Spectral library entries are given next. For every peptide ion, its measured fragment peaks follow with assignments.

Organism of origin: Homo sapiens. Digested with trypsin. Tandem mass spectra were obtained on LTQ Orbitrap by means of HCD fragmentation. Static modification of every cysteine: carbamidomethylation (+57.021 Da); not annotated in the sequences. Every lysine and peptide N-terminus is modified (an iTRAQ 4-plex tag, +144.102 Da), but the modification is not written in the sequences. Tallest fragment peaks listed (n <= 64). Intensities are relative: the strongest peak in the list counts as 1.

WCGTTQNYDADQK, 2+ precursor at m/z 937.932
BEGIN PEAKS
(100.084,0.02)
(101.088,0.08)
(121.028,0.01)
(126.054,0.01)
(127.086,0.02)
(130.065,0.02)
(136.075,0.03) = immonium Y
(138.055,0.06)
(139.086,0.01)
(141.102,0.02)
(143.081,0.06)
(145.109,0.20) = intact tag
(155.081,0.02)
(167.081,0.02)
(169.097,0.02)
(171.076,0.04)
(173.520,0.02)
(174.135,0.01)
(175.118,0.01)
(181.060,0.01)
(226.118,0.02)
(228.182,0.04)
(246.193,0.04)
(268.128,0.01)
(274.187,0.02) = y1-NH3
(291.214,0.29) = y1
(303.193,0.02) = a1
(331.188,0.10) = b1
(348.235,0.06)
(383.252,0.02)
(384.132,0.01)
(384.235,0.06)
(401.262,0.50) = y2-H2O
(402.245,1.00) = y2-NH3
(404.298,0.01)
(419.273,0.32) = y2
(428.713,0.02)
(428.751,0.02)
(457.230,0.02)
(463.223,0.05) = a2
(463.264,0.02)
(491.219,0.05) = b2
(532.321,0.01)
(534.300,0.07) = y3
(548.240,0.03) = b3
(605.260,0.03)
(605.337,0.17) = y4
(621.296,0.02) = a4
(631.277,0.09) = b4-H2O
(649.286,0.03) = b4
(688.298,0.02)
(704.345,0.02)
(705.967,0.02)
(714.316,0.02)
(715.318,0.02)
(718.386,0.02)
(720.363,0.06) = y5
(732.324,0.03) = b5-H2O
(750.335,0.02) = b5
(767.360,0.02)
(865.420,0.01) = y6-H2O
(879.395,0.01)
(884.432,0.02)
(993.433,0.01)
END PEAKS
Estimated confidence: 0.99

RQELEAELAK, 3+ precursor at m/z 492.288
BEGIN PEAKS
(101.088,0.10)
(103.054,0.03)
(120.081,0.04)
(130.065,0.03)
(136.076,0.04)
(138.066,0.04)
(145.108,0.19) = intact tag
(145.114,0.03)
(163.119,0.07)
(167.093,0.10)
(175.119,0.06)
(198.106,0.08)
(201.114,0.04)
(201.141,0.13)
(215.138,0.07) = b2^2
(228.183,0.06)
(246.194,0.08)
(265.662,0.21)
(274.188,0.04) = y1-NH3
(279.660,0.39) = b3^2
(291.215,0.91) = y1
(301.197,0.04)
(322.204,0.08)
(336.201,0.18) = b4^2
(348.236,0.05)
(362.253,1.00) = y2
(378.248,0.03)
(386.725,0.12)
(388.269,0.14)
(400.584,0.06)
(400.723,0.47) = b5^2
(402.247,0.19)
(404.298,0.05)
(413.239,0.04)
(418.223,0.10)
(420.257,0.11)
(436.241,0.40) = b6^2
(469.259,0.03)
(475.336,0.51) = y3
(486.282,0.07) = prec-H2O^3
(486.318,0.04)
(486.766,0.06)
(497.322,0.03)
(500.762,0.23) = b7^2
(505.310,0.05)
(508.340,0.04)
(508.844,0.04)
(525.290,0.05)
(530.316,0.04) = a3
(533.342,0.10)
(541.286,0.08) = b3-NH3
(557.306,0.03) = b8^2
(558.312,0.15) = b3
(586.369,0.11) = y4-H2O
(600.373,0.03)
(604.380,0.16) = y4
(612.314,0.03)
(654.370,0.04) = b4-NH3
(665.879,0.05)
(666.382,0.05)
(671.398,0.12) = b4
(675.417,0.12) = y5
(800.439,0.12) = b5
(871.475,0.05) = b6
END PEAKS
Estimated confidence: 0.99

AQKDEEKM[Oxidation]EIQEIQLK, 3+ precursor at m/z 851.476
BEGIN PEAKS
(101.088,0.17)
(110.071,0.12)
(120.080,0.06)
(126.054,0.09)
(127.086,0.06)
(130.049,0.05)
(130.086,0.05)
(132.080,0.08)
(136.075,0.10)
(138.055,0.46)
(141.102,0.06)
(143.081,0.10)
(144.065,0.07)
(145.108,0.21) = intact tag
(158.092,0.05)
(163.119,0.08)
(167.092,0.13)
(171.076,0.09)
(175.118,0.11)
(195.076,0.06)
(228.182,0.07)
(242.148,0.05)
(246.194,0.06)
(291.216,1.00) = y1
(301.199,0.05)
(348.235,0.12)
(366.219,0.06) = b4^2
(378.247,0.06)
(388.269,0.30)
(402.247,0.07)
(404.300,0.64) = y2
(428.224,0.05)
(428.274,0.07)
(428.312,0.06)
(428.345,0.05)
(445.289,0.26)
(465.276,0.05)
(514.347,0.14) = y3-H2O
(515.332,0.29) = y3-NH3
(529.321,0.25)
(532.359,0.11) = y3
(617.360,0.09)
(628.377,0.08)
(631.360,0.21) = b7^2
(639.872,0.07)
(645.443,0.21) = y4
(653.872,0.05)
(662.878,0.08)
(672.883,0.15)
(704.874,0.08) = b8^2
(723.401,0.07)
(731.430,0.29) = b4
(737.403,0.20)
(737.905,0.21)
(741.359,0.05)
(744.077,0.06)
(750.958,0.06)
(755.398,0.07)
(769.402,0.15) = b9^2
(774.485,0.09) = y5
(794.939,0.05)
(817.409,0.12)
(830.143,0.12) = prec-CH4SO^3
(830.478,0.43)
END PEAKS
Estimated confidence: 0.99

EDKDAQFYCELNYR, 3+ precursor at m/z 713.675
BEGIN PEAKS
(103.054,0.07)
(110.071,0.05)
(119.049,0.03)
(120.081,0.12) = immonium F
(129.065,0.03)
(136.076,0.14) = immonium Y
(141.102,0.03)
(145.108,0.09) = intact tag
(158.092,0.03) = y1-NH3
(167.092,0.03)
(175.119,0.05) = y1
(181.060,0.03)
(206.092,0.03)
(246.158,0.03) = a1
(274.154,0.03) = b1
(291.215,0.13)
(331.194,0.06) = b3^2
(338.182,0.03) = y2
(339.707,0.03)
(348.236,0.03)
(352.714,0.04)
(358.208,0.03)
(387.706,0.06)
(388.206,0.06)
(388.233,0.08) = int(DK)
(388.267,0.04)
(388.707,1.00) = b4^2
(389.181,0.17) = b2
(405.257,0.04)
(415.278,0.03)
(416.262,0.03)
(424.226,0.14) = b5^2
(432.739,0.17)
(435.199,0.03) = y3-NH3
(443.273,0.11)
(452.225,0.10) = y3
(459.272,0.03) = int(KDA)
(474.257,0.24)
(476.296,0.06)
(479.250,0.03) = b6-H2O^2
(487.253,0.03)
(487.756,0.06)
(488.255,0.65) = b6^2
(503.258,0.03) = int(DKD)
(530.305,0.07)
(547.793,0.09)
(556.357,0.03)
(561.788,0.05) = b7^2
(565.309,0.16) = y4
(587.328,0.03) = int(KDAQ)
(601.342,0.14)
(614.292,0.04)
(629.321,0.05)
(632.301,0.07)
(643.822,0.03)
(676.342,0.03) = y5-H2O
(685.400,0.04)
(692.720,0.03)
(694.352,0.15) = y5
(707.997,0.10) = prec-NH3^3
(776.406,0.09) = b4
(847.447,0.05) = b5
(854.384,0.10) = y6
(1017.446,0.03) = y7
END PEAKS
Estimated confidence: 0.99

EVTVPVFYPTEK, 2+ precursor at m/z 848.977
BEGIN PEAKS
(101.087,0.03)
(103.054,0.08)
(119.048,0.04)
(120.081,0.14) = immonium F
(121.028,0.04)
(126.054,0.03)
(127.050,0.07)
(129.065,0.03)
(130.049,0.03)
(130.065,0.04)
(132.080,0.03)
(136.076,0.14) = immonium Y
(138.055,0.11)
(141.102,0.04)
(145.107,0.08)
(145.113,0.11)
(153.102,0.03)
(155.081,0.03)
(167.092,0.06)
(169.133,0.09) = int(VP-CO)
(171.075,0.04)
(175.118,0.04)
(197.128,0.09) = int(VP)
(226.117,0.03)
(240.097,0.03)
(246.160,0.09) = a1
(246.195,0.03)
(274.155,0.20) = b1
(291.216,0.25) = y1
(360.199,0.03)
(362.250,0.04)
(373.223,0.21) = b2
(402.248,0.08) = y2-H2O
(404.299,0.06)
(416.228,0.05)
(420.259,0.08) = y2
(430.244,0.17)
(430.279,0.03)
(446.273,0.03) = a3
(456.260,1.00) = b3-H2O
(474.270,0.15) = b3
(477.245,0.02)
(477.317,0.06)
(487.264,0.03)
(491.751,0.02)
(501.317,0.05)
(521.307,0.04) = y3
(527.333,0.03)
(529.310,0.08)
(531.291,0.06)
(545.344,0.04) = a4
(548.278,0.03)
(555.328,0.18) = b4-H2O
(573.338,0.10) = b4
(580.286,0.03)
(600.346,0.04) = y4-H2O
(618.359,0.61) = y4
(628.341,0.05)
(695.344,0.02)
(764.311,0.03)
(781.421,0.08) = y5
(797.470,0.06)
(1055.467,0.03)
(1126.622,0.03)
END PEAKS
Estimated confidence: 0.99